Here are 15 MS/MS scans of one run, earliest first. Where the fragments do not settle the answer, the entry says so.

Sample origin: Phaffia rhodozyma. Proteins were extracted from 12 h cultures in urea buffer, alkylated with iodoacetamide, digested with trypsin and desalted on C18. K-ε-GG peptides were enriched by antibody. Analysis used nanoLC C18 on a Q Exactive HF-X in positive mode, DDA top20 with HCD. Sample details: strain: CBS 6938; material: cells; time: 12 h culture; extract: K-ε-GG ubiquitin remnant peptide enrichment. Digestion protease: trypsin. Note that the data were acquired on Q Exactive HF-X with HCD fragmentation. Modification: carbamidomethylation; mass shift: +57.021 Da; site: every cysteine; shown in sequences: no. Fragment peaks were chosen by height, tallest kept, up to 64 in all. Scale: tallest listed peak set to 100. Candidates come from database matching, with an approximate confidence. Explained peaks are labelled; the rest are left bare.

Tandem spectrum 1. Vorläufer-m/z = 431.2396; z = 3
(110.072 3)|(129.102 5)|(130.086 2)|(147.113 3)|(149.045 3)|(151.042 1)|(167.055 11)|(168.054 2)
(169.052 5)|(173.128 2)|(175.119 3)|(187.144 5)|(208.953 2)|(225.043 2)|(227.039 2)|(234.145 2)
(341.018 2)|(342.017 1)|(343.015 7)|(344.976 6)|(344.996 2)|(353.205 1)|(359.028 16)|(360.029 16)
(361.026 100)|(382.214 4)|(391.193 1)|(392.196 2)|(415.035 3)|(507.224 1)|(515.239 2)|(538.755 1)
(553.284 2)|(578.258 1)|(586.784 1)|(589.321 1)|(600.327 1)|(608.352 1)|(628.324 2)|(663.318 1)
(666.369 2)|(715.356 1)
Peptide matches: no peptide assigned

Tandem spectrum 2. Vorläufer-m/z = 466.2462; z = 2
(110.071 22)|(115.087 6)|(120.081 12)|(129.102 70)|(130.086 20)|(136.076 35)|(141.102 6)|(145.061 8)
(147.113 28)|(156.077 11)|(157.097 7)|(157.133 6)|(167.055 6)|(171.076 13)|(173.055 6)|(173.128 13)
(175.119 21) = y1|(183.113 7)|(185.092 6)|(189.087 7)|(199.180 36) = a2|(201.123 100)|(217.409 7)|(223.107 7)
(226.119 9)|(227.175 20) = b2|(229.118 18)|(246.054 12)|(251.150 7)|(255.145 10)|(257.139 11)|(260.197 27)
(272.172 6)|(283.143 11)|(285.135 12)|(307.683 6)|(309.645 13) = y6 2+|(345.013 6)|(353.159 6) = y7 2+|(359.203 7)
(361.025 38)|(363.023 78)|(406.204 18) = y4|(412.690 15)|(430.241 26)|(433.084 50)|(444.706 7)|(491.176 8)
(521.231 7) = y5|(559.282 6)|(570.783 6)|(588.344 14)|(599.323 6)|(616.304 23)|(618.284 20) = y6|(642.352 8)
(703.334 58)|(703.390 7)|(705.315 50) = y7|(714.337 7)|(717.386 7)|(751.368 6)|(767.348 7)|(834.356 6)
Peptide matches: {"IISPDGSSR": "fairly confident"}
Modified residues: none

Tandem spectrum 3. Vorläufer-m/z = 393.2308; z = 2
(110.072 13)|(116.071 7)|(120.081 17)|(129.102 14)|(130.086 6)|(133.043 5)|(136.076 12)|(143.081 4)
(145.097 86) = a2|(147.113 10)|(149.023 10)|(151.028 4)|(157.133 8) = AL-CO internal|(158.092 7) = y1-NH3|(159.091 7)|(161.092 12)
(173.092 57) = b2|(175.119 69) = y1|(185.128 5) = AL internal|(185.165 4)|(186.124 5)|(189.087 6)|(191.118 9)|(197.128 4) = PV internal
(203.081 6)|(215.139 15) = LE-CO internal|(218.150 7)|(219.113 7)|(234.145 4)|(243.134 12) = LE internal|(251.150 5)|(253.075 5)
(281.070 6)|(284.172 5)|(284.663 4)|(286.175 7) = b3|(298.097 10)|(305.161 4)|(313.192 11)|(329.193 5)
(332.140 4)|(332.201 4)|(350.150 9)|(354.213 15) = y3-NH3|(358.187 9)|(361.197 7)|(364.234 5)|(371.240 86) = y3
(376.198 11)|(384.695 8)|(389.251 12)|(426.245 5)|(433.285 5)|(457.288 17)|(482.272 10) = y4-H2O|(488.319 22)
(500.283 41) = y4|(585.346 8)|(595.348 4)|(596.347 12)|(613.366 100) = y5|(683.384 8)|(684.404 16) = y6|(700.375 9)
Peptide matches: {"TALEPVR": "fairly confident"}
Modified residues: none

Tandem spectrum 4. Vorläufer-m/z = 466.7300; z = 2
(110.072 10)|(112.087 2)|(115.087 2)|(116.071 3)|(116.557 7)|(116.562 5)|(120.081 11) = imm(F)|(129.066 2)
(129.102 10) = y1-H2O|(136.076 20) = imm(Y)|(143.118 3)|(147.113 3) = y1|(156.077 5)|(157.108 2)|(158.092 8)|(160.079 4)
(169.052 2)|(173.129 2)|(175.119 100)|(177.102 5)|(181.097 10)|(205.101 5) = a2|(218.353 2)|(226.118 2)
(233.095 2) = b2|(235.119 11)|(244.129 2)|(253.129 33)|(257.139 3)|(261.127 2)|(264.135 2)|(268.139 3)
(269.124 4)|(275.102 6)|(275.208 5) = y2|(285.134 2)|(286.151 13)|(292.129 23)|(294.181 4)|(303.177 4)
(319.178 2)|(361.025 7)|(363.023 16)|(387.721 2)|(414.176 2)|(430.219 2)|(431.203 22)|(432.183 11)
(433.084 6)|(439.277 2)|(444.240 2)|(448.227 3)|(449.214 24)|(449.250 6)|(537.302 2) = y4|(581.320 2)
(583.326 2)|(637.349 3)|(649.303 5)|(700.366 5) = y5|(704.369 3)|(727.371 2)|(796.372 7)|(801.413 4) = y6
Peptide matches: {"MTYFDKK": "fairly confident"}
Modified residues: none

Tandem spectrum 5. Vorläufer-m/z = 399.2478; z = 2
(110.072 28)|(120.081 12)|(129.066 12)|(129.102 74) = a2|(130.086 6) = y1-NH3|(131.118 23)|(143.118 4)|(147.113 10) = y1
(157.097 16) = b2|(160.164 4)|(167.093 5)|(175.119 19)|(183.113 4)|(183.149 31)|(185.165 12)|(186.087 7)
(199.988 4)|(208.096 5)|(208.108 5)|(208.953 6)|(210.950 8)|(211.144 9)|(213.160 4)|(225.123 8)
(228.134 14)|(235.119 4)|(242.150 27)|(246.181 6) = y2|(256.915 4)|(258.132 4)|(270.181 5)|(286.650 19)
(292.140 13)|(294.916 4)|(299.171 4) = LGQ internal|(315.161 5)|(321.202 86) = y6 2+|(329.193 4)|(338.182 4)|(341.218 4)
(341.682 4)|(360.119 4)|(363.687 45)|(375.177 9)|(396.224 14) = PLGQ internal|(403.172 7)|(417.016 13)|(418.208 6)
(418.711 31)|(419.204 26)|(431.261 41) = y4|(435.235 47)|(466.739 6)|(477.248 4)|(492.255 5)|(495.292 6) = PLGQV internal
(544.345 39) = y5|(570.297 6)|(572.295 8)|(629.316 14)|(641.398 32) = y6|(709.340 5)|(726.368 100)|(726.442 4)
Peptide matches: {"GVPLGQVK": "leaning"}
Probably co-isolated: AGVLQPGHPYR [z=3] - 129.066 b2; 175.119 y1; 228.134 b3; 338.182 y2; 341.218 b4; 435.235 y3; 572.295 y4; 629.316 y5; 726.368 y6

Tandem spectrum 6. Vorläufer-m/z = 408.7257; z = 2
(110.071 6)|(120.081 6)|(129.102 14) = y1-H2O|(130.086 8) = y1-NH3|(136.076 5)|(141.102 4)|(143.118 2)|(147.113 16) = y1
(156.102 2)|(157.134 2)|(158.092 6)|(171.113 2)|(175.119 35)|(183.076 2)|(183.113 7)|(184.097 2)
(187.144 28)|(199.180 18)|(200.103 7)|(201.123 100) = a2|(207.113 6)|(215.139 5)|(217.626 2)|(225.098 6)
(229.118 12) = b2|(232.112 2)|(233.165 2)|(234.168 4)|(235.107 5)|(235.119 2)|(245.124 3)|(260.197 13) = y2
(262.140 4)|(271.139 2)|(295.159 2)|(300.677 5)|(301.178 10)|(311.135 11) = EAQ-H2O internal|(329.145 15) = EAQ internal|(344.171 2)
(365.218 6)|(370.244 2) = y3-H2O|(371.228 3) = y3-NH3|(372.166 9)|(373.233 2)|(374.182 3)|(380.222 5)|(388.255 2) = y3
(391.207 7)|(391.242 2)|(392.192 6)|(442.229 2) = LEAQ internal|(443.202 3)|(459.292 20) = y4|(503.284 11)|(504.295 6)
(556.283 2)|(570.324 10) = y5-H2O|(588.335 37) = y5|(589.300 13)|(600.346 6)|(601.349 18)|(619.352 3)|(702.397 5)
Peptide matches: {"DLEAQIK": "fairly confident"}
Modified residues: none

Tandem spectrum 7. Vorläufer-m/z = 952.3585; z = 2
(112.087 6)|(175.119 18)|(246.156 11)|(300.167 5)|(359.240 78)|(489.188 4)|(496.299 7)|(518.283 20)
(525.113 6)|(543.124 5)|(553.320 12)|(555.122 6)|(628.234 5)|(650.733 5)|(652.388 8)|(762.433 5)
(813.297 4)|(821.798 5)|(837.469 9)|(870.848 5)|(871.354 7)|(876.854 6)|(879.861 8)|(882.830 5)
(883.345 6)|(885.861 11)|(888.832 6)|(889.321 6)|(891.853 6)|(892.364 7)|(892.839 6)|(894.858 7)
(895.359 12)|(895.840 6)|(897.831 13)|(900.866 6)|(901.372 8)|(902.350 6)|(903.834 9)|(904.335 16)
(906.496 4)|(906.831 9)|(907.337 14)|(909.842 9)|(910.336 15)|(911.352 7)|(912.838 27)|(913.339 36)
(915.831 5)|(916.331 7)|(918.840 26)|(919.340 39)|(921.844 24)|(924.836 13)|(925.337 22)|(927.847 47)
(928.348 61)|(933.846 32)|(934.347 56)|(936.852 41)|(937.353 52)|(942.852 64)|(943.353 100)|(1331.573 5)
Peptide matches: none found

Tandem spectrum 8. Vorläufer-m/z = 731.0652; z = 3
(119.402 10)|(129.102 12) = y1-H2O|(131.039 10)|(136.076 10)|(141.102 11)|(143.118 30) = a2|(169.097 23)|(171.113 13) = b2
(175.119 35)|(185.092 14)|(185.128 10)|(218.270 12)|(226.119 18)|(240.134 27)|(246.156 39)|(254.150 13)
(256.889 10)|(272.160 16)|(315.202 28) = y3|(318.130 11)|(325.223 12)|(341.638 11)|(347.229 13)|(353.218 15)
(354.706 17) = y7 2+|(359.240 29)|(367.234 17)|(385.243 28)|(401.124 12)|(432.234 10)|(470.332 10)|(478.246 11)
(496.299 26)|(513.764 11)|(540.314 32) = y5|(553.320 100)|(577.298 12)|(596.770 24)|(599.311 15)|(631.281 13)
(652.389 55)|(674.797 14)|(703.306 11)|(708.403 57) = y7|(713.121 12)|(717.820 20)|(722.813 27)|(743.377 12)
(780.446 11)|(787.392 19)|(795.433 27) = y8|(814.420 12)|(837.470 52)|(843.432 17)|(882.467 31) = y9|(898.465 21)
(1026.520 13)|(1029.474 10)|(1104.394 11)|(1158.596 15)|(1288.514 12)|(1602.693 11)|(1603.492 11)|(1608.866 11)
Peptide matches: {"AVPSTSK(gg)TAPAALSSPAPQPAK": "fairly confident"}
Modified residues: a diglycine remnant of ubiquitin on K7

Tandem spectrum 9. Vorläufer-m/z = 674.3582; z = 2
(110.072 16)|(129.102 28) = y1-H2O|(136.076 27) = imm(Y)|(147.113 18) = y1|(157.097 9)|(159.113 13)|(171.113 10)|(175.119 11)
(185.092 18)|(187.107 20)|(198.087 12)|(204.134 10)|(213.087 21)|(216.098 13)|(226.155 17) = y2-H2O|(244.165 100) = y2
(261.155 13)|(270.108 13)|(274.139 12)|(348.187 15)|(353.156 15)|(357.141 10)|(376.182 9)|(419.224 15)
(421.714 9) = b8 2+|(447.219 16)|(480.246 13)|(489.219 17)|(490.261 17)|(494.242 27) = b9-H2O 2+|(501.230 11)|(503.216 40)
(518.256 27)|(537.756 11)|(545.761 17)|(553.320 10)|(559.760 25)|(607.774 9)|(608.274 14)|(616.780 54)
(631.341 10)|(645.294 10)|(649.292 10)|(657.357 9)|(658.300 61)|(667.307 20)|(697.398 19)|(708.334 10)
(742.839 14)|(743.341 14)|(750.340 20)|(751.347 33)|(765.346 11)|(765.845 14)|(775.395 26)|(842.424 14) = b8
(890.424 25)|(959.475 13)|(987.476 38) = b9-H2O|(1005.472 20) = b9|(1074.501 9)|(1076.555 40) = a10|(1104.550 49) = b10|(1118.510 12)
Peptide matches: {"TRPGMVEAYVPK": "leaning"}

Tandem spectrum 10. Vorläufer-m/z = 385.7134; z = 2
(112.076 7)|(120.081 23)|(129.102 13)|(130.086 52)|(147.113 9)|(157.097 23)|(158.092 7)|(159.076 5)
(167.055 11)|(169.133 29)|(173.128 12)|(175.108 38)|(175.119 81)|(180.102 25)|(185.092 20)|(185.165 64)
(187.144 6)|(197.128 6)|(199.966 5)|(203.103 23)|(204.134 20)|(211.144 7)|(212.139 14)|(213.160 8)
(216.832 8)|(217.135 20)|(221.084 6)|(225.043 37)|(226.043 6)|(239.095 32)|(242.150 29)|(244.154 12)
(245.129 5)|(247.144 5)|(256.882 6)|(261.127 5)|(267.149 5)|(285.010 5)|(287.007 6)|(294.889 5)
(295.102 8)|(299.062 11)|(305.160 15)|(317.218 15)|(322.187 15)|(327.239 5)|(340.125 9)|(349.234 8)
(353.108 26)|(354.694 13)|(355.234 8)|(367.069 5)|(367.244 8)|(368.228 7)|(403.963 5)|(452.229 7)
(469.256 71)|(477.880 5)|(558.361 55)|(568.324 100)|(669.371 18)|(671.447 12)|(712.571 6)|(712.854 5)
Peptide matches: no peptide assigned

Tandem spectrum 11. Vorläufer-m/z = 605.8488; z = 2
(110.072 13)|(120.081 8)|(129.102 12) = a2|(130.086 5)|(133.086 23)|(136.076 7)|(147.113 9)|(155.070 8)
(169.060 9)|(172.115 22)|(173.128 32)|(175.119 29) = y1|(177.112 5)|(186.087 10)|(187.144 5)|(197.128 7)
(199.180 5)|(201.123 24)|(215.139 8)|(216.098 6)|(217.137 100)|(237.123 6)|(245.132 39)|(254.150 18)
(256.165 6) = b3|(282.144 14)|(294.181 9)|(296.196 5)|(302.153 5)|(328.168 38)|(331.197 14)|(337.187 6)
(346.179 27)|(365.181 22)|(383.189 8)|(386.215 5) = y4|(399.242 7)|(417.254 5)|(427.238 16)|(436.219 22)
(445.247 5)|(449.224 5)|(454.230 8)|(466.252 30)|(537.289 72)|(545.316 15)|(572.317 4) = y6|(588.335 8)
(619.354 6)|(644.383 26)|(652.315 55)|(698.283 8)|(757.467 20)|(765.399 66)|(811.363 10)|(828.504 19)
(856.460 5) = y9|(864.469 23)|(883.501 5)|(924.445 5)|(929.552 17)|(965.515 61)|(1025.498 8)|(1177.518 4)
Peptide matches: {"GVVVGNLSVPGGR": "tentative"}
Probably co-isolated: GQTLLCEDFK [z=2] - 147.113 y1; 186.087 b2; 294.181 y2; 698.283 y5; 811.363 y6; 924.445 y7; 1025.498 y8

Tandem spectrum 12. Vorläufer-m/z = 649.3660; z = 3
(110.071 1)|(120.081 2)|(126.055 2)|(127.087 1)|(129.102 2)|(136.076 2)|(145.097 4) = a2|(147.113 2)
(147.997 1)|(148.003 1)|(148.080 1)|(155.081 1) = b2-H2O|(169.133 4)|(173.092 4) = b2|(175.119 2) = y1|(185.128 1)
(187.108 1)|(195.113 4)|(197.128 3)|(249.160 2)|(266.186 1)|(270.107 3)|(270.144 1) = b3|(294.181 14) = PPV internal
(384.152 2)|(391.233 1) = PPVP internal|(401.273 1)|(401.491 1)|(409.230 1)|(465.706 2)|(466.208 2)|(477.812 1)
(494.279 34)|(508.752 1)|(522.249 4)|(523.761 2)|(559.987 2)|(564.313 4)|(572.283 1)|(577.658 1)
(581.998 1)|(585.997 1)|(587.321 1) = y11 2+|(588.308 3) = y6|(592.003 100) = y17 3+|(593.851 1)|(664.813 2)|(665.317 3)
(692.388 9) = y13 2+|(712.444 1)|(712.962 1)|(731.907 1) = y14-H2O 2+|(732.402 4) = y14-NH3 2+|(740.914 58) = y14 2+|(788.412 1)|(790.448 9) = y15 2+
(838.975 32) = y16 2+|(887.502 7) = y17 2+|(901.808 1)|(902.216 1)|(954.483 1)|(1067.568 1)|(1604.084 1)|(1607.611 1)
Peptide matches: {"TAPPVPPLLSTQRPTSAGR": "fairly confident"}
Modified residues: none

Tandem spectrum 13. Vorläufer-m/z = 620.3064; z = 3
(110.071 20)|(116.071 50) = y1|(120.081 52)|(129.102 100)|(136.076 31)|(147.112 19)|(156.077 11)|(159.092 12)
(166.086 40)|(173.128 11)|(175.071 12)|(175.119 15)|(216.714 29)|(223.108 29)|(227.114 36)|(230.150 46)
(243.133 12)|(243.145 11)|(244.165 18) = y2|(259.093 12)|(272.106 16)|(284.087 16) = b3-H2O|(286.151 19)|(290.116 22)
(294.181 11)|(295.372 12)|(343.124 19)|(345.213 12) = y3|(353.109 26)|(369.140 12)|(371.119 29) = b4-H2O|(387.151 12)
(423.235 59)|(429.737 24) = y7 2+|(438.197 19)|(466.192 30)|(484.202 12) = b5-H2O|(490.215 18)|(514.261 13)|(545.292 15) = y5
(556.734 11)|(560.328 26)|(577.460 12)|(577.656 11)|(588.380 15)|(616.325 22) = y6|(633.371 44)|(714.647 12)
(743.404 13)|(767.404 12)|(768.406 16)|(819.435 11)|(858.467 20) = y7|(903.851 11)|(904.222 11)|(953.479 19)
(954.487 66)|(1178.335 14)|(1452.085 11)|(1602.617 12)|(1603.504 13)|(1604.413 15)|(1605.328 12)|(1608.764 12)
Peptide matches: {"EGDSLEEQIK(gg)AAETKP": "fairly confident"}
Modified residues: a diglycine remnant of ubiquitin on K10

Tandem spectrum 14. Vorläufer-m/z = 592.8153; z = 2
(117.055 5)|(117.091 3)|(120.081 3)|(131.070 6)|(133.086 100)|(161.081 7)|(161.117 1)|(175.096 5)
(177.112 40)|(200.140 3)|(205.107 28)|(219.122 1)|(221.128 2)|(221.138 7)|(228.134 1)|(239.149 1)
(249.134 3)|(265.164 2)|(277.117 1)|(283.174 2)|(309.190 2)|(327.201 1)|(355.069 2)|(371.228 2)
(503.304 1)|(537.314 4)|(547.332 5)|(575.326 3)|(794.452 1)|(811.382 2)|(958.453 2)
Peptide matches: unidentified

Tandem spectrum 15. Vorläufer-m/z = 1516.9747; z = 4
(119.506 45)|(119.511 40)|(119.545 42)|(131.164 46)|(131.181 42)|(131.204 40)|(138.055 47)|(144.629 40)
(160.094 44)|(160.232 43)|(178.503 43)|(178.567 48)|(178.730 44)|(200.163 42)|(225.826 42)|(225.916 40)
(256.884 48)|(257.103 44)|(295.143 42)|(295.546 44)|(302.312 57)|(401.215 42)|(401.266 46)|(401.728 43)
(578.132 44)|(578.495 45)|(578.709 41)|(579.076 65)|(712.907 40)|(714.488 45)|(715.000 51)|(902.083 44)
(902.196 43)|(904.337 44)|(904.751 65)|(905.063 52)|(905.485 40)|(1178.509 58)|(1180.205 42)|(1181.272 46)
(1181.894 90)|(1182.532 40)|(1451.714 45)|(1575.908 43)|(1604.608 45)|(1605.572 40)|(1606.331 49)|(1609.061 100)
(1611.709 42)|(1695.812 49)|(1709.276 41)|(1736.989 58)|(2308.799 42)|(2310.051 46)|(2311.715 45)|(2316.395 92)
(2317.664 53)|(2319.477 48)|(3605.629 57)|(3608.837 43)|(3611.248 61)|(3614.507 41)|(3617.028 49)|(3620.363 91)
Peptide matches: none found